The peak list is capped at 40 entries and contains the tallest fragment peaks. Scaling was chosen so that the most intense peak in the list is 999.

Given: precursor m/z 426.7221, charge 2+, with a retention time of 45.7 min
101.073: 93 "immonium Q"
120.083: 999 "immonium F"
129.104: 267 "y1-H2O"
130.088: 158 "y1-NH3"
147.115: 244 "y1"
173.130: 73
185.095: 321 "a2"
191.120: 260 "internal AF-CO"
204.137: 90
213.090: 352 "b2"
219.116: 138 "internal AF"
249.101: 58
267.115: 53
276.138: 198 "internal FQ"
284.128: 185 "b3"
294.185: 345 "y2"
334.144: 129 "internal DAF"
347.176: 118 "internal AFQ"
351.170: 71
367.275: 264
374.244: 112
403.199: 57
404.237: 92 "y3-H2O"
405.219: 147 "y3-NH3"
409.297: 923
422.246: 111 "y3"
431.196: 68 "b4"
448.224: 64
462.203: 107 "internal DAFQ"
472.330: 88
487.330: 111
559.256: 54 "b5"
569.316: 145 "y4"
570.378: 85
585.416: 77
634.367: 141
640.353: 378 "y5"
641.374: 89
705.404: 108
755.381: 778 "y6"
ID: PDAFQFK (99%)
Chemical formula: C41H57N9O11 | Monoisotopic mass: 851.4178 Da | Precursor error: +13.9 ppm | Measured neutral mass: 851.430 Da | Residues whose order the peaks leave open: none

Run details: Experimental condition: material: bacterial cells; medium: meat simulation medium; time: exponential growth phase. Digestion was done with trypsin. The instrument in this experiment was Q Exactive HF-X; ions were fragmented by HCD.